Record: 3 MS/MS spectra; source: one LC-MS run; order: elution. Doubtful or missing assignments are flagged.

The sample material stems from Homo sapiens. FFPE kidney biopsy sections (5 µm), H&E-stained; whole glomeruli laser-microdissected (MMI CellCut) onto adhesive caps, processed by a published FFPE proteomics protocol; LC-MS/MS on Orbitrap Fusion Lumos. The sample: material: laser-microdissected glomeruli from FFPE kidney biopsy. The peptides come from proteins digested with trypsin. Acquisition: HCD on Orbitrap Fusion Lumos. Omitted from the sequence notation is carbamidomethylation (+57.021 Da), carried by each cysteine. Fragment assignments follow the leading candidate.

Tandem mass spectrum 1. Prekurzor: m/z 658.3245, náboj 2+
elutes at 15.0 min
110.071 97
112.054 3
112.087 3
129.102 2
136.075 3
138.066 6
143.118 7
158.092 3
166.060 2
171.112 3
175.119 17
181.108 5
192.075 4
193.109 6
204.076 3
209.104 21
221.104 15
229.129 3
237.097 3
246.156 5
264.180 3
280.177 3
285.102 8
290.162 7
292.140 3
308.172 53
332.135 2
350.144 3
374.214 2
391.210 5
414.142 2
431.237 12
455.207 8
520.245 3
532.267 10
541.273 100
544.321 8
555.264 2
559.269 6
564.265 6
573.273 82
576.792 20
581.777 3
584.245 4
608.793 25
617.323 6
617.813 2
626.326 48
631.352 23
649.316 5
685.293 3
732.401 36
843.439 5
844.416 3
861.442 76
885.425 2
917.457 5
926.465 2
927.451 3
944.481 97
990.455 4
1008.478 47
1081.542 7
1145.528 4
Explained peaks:
110.071 → imm(H)
112.087 → imm(R-NH3)
143.118 → a2
158.092 → y1-NH3
171.112 → b2
175.119 → y1
181.108 → AH-CO internal
209.104 → AH internal
229.129 → y2-NH3
246.156 → y2
280.177 → a3
285.102 → HM(+15.99) internal
290.162 → b3-H2O
308.172 → b3
374.214 → y3
391.210 → b4-CH4SO
414.142 → HM(+15.99)E internal
431.237 → y4
455.207 → b4
541.273 → y10-CH4SO++
544.321 → y5
564.265 → y10-H2O++
573.273 → y10++
576.792 → y11-CH4SO++
584.245 → b5
608.793 → y11++
626.326 → parent-CH4SO++
631.352 → y6
649.316 → parent-H2O++
685.293 → b6
732.401 → y7
843.439 → y8-H2O
844.416 → y8-NH3
861.442 → y8
944.481 → y9-CH4SO
1008.478 → y9
1081.542 → y10-CH4SO
1145.528 → y10
Peptide matches:
- VAHM(+15.99)ETSLGQAR	very strong, 99%

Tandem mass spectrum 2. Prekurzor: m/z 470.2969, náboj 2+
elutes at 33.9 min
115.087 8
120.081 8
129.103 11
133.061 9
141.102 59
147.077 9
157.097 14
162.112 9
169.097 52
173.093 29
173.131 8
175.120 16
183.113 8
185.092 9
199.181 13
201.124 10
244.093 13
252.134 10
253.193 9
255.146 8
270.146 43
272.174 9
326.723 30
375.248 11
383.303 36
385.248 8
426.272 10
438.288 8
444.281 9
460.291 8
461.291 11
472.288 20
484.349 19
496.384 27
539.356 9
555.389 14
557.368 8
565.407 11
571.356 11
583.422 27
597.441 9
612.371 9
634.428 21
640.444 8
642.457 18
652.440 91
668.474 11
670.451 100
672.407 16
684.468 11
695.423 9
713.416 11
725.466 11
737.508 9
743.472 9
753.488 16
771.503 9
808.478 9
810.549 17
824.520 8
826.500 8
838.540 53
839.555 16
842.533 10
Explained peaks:
129.103 → y1-H2O
385.248 → b4
461.291 → parent-H2O++
612.371 → y6
725.466 → y7
808.478 → y8-H2O
826.500 → y8
Peptide matches:
- LTLGLPTPK	weak, 60%
- other	weak, 40%

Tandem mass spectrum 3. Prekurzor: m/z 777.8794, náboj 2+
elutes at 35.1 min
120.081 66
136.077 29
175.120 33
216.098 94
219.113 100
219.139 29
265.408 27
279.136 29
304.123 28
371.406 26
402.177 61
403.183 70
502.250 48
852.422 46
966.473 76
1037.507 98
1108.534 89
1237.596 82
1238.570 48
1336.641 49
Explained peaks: -
Peptide matches: no peptide assigned